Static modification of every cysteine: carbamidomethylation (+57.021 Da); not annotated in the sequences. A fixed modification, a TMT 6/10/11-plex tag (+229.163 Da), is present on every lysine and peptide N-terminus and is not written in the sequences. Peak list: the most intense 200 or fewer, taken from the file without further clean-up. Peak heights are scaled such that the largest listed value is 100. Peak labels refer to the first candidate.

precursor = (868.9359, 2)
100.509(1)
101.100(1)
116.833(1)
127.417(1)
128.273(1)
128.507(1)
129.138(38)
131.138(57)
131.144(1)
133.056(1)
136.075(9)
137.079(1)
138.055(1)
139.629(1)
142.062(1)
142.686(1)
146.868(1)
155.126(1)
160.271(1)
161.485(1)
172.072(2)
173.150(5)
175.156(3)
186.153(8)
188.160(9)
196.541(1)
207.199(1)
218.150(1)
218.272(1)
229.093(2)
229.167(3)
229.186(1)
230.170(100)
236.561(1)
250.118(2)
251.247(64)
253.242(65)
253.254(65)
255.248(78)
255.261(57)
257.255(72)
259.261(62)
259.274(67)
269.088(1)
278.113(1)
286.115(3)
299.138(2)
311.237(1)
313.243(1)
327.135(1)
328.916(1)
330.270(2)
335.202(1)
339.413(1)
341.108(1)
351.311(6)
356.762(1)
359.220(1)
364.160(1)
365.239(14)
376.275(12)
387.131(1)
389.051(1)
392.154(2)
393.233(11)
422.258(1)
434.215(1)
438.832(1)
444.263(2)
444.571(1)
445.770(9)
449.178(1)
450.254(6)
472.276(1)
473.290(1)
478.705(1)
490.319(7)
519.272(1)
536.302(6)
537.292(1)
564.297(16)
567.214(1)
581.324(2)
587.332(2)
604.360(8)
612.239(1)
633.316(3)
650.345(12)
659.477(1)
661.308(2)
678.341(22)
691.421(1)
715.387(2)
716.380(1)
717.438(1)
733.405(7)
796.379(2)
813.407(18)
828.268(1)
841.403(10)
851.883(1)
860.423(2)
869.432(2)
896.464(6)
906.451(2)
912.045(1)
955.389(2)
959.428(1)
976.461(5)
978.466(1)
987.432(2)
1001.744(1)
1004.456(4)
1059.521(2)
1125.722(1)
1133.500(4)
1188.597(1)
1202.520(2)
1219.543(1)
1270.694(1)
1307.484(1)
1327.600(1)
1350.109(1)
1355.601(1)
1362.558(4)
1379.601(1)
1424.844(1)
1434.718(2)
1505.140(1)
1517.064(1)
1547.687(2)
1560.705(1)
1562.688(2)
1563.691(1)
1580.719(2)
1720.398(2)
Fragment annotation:
mz,ion
376.275,y1 +K
490.319,y2 +N
604.360,y3 +N
733.405,y4 +E
896.464,y5 +Y
1059.521,y6 +Y
393.233,b1 +Y
450.254,b2 +G
564.297,b3 +N
678.341,b4 +N
841.403,b5 +Y
1133.500,b7 +YE
473.290,y2-NH3
587.332,y3-NH3
715.387,y4-H2O
716.380,y4-NH3
1327.600,y9-NH3
661.308,b4-NH3
987.432,b6-NH3
365.239,a1
422.258,a2
536.302,a3
650.345,a4
813.407,a5
860.423,precursor-NH3++
136.075,Imm-Y
230.170,tag ion
129.138,reporter
131.138,reporter
131.144,reporter
137.079,Imm-Y isotope
Top hit: YGNNYYENNK
Estimated probability: 0.99
Mods: only the fixed ones; Molecular formula: C72[13C]8H115N17[15N]2O24; Precursor mass error: +0.1 ppm; Intensity explained: 35%; Backbone bonds with an ion: 9 of 9; Observed mass: 1735.857 Da; Order taken from the database: none

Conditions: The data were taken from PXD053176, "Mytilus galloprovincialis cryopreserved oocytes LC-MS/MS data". Sampled organism(s): Mytilus galloprovincialis. Protease used: trypsin. Spectrometer: LTQ Orbitrap Elite.